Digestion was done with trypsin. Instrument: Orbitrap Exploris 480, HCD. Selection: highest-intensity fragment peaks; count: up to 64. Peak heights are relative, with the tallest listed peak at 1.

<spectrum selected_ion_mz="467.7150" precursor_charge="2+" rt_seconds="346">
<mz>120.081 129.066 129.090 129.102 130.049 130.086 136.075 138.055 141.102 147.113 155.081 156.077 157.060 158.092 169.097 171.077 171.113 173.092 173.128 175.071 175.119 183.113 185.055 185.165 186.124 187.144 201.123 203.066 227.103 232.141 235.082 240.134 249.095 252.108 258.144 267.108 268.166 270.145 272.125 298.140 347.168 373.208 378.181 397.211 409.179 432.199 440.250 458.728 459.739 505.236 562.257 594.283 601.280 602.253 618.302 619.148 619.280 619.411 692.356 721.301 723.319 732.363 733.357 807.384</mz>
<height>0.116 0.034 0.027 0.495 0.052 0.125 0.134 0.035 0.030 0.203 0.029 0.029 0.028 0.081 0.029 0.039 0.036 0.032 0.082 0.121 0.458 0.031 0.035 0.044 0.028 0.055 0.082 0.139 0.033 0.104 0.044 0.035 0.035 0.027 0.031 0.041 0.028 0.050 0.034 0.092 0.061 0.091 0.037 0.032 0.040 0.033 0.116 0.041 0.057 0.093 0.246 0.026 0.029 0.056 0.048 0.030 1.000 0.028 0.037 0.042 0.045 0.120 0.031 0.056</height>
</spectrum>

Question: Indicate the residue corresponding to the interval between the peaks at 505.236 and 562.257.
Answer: That is a gap of 57.021, so it matches glycine (G) (residue mass 57.021).

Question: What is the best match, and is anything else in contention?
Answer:
1. DSLGGGGTDR | 0.99

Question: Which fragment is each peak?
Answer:
  158.092 y1-NH3
  171.113 internal LG
  173.128 internal SL-CO
  175.071 a2
  175.119 y1
  183.113 internal SL-H2O
  185.055 b2-H2O
  201.123 internal SL
  203.066 b2
  240.134 internal SLG-H2O
  258.144 internal SLG
  298.140 b3-H2O
  505.236 y5
  562.257 y6
  602.253 y7-NH3
  619.280 y7
  732.363 y8

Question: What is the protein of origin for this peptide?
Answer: Two pore calcium channel protein 1 (TPC1, Q94KI8), residues 9 to 18 (shared; other genes: 3).

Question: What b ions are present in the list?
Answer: b2.

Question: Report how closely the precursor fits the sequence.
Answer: The calculated m/z is 467.7149, so the error is +0.3 ppm.